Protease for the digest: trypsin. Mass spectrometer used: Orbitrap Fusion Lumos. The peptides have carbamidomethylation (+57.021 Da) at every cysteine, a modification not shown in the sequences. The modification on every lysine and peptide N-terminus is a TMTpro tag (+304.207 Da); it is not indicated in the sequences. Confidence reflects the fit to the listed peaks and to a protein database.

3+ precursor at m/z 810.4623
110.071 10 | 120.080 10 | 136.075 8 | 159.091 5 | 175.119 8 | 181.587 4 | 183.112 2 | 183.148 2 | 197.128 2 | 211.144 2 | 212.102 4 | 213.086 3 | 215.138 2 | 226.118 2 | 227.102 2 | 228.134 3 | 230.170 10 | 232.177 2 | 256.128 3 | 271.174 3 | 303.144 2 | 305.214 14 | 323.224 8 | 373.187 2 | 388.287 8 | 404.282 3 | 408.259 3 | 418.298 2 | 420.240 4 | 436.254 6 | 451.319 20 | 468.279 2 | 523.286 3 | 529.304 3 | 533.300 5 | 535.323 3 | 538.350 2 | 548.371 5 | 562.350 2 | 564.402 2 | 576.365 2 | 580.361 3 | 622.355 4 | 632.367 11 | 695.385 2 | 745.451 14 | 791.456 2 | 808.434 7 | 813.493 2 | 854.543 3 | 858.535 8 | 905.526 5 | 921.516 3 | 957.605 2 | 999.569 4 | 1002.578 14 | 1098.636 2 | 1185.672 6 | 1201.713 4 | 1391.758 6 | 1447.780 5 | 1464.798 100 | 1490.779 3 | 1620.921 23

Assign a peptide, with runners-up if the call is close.
NNVLIVCVPNPPLDEK
Confidence: secure, 99%

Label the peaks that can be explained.
451.319: y1 +K, 580.361: y2 +E, 695.385: y3 +D, 905.526: y5 +PL, 1002.578: y6 +P, 533.300: b2 +NN, 632.367: b3 +V, 745.451: b4 +L, 858.535: b5 +I, 957.605: b6 +V, 562.350: y2-18, 373.187: internal IVC, 305.214: whole tag